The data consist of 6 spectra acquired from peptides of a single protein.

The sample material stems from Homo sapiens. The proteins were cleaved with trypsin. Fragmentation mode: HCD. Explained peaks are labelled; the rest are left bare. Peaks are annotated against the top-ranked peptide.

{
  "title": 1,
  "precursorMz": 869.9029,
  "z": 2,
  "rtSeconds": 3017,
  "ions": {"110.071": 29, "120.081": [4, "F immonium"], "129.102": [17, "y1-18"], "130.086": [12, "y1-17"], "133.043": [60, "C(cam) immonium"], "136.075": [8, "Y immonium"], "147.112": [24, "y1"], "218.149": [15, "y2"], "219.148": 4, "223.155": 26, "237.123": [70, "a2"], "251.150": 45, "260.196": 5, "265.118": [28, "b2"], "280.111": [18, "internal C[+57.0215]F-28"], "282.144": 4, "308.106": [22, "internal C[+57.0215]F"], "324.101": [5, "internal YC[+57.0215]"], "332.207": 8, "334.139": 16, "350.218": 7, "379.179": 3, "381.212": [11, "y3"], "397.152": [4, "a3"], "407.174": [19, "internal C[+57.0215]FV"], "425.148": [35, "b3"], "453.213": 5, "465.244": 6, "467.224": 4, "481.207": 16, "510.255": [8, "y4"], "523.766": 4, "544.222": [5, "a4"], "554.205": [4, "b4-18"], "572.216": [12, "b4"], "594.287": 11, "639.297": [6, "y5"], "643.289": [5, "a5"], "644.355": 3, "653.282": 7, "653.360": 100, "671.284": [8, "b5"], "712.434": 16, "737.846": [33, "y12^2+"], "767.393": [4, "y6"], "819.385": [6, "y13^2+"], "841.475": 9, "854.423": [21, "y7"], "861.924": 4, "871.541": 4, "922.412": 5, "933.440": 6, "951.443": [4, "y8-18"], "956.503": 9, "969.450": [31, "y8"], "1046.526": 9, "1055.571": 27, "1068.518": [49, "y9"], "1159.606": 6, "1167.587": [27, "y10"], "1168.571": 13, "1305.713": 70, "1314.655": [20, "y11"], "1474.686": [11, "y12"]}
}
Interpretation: TYC[+57.0215]FVVDSKEEYAK
Estimated probability: 0.99
Runners-up: nothing close

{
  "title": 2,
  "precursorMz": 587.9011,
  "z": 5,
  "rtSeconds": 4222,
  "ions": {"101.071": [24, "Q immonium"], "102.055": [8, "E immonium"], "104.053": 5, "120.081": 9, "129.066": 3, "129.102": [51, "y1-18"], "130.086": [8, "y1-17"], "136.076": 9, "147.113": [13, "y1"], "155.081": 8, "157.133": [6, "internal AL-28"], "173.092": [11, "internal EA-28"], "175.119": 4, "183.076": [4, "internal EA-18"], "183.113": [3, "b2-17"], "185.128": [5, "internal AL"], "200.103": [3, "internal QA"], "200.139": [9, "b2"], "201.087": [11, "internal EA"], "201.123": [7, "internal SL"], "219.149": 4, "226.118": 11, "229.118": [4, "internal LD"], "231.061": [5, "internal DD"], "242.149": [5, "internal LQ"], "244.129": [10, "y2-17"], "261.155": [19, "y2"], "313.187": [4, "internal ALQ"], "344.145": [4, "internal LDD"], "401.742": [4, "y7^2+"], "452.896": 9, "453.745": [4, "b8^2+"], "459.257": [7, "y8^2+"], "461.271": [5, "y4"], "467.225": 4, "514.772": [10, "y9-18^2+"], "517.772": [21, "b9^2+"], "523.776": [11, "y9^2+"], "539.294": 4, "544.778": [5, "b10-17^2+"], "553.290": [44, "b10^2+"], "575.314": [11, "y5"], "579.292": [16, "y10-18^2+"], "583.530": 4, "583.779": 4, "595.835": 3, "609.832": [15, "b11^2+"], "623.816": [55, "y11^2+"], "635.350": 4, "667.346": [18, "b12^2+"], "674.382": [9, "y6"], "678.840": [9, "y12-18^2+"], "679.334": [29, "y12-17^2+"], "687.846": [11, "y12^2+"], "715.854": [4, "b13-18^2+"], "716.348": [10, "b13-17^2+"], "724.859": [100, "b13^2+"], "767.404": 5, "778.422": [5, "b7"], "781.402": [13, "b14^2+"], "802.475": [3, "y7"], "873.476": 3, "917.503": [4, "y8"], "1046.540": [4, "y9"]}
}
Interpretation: KALQEAHQQALDDLQAEEDKVNSLNK
Estimated probability: 0.99
Runners-up: nothing close

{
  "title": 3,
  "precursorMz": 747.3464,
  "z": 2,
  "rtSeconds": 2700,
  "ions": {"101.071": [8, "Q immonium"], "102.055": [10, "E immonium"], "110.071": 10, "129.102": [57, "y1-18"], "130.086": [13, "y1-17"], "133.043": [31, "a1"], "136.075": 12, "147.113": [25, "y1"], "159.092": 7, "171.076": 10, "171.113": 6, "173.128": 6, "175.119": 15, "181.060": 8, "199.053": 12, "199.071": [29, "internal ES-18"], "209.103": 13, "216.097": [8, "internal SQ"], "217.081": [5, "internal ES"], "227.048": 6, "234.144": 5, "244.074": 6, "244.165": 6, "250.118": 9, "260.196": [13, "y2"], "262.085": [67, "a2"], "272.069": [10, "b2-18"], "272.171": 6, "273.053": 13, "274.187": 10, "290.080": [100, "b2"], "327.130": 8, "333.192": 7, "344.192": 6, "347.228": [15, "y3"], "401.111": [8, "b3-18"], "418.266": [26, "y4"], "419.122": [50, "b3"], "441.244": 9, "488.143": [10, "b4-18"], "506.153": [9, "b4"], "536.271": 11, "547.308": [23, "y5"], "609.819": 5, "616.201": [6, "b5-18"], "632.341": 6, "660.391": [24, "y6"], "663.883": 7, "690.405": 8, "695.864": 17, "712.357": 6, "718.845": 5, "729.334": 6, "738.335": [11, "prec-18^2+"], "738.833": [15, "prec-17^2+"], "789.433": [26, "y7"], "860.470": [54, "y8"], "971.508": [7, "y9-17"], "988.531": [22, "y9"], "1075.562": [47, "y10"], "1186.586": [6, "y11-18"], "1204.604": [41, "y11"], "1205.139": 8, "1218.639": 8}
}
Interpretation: C[+57.0215]EESQAELEASLK
Estimated probability: 0.99
Runners-up: nothing close

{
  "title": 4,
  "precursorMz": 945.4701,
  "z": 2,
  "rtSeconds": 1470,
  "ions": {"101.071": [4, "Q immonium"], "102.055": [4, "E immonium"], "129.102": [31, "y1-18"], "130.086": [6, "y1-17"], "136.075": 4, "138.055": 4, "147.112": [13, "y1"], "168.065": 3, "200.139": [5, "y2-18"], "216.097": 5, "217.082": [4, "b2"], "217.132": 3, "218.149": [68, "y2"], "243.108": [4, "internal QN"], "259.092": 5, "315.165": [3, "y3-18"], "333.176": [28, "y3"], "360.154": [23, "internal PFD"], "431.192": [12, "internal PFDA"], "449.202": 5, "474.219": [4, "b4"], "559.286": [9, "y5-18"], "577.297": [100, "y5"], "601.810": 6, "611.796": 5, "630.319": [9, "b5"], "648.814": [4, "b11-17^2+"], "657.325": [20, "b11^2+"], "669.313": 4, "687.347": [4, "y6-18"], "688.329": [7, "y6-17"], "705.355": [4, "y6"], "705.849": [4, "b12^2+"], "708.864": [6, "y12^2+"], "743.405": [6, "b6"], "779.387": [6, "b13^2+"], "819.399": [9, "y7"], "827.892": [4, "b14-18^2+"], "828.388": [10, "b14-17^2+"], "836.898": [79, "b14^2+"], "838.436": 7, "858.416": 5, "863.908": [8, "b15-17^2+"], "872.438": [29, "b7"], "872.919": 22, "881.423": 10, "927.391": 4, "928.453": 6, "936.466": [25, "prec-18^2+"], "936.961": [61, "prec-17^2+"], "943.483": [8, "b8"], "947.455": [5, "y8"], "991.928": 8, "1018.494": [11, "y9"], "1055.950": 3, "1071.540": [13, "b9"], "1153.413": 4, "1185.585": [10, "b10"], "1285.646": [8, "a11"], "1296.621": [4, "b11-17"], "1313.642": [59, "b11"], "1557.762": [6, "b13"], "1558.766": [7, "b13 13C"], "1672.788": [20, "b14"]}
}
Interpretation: SEKERIEAQNQPFDAK
Estimated probability: 0.99
Runners-up: nothing close

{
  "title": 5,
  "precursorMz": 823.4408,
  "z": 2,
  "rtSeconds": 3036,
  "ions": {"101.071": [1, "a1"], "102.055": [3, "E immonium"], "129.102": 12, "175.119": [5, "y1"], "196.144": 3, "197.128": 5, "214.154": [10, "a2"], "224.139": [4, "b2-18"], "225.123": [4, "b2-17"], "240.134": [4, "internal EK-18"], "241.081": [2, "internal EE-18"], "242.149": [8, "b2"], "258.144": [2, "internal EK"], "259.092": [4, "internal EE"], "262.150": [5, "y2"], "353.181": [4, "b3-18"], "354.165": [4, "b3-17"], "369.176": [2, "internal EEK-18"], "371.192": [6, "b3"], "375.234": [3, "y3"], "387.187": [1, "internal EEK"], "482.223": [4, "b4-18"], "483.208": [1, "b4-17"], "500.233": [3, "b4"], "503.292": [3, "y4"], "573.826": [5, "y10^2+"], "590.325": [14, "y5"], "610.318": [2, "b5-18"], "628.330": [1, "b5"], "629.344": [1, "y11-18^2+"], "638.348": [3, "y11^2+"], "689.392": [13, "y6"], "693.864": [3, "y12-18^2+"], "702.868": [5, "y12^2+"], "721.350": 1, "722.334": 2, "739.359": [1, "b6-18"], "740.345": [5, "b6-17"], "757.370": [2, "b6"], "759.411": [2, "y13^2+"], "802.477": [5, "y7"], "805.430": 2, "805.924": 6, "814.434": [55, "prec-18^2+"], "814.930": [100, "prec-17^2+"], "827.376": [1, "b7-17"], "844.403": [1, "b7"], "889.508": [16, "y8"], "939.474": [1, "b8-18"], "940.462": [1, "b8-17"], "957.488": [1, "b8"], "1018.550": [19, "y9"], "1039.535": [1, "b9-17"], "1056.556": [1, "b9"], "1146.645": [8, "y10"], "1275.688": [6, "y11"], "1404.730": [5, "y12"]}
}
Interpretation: QLEEKESIVSQLSR
Estimated probability: 0.99
Runners-up: nothing close

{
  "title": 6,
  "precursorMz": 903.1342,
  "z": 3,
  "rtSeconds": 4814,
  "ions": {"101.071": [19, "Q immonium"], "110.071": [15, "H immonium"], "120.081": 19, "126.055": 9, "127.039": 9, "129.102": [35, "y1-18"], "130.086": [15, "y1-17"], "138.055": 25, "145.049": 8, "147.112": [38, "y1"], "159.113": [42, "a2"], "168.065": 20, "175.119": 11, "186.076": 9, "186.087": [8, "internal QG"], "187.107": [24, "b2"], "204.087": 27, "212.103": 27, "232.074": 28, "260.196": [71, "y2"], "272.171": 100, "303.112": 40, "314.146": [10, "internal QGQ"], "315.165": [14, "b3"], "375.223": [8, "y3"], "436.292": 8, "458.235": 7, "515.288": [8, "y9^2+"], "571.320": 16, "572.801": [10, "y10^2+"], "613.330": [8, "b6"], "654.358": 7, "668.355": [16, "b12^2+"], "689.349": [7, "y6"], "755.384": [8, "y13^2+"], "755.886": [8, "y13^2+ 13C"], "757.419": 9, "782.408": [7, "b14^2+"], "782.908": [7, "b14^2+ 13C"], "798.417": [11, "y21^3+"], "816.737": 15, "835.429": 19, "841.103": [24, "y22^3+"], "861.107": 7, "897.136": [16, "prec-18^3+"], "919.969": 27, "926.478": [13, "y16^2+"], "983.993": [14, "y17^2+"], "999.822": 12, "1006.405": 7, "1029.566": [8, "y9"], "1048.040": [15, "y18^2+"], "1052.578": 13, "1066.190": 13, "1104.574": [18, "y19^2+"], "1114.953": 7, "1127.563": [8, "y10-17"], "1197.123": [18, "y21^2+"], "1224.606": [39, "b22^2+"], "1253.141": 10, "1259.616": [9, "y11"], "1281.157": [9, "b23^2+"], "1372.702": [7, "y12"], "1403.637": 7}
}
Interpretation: SVQGQLKDTQLHLDDALRGQEDLK
Estimated probability: 0.99
Runners-up: nothing close

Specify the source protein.
Myosin-3 (MYH3, P11055).